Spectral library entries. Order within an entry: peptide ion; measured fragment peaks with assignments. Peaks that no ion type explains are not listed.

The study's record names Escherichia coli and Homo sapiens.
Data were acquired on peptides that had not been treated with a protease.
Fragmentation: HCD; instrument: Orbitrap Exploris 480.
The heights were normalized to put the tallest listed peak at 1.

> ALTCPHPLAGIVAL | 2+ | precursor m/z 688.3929
110.071 [0.10] imm. H
132.102 [0.24] y1+
143.118 [0.09] internal GI-CO
157.134 [0.24] a2+
171.113 [0.16] internal GI
185.129 [0.12] b2+
203.139 [0.37] y2+
235.119 [0.04] internal PH
472.241 [0.03] b10-H2O++
623.296 [0.13] b6+
833.434 [0.06] b8+
904.472 [0.10] b9+
961.494 [0.59] b10+
1046.582 [0.15] a11+
1056.568 [0.05] b11-H2O+
1074.578 [1.00] b11+
1145.654 [0.05] a12+
1173.646 [0.31] b12+
1191.655 [0.03] y12+
1244.684 [0.07] b13+
Match probability: 0.99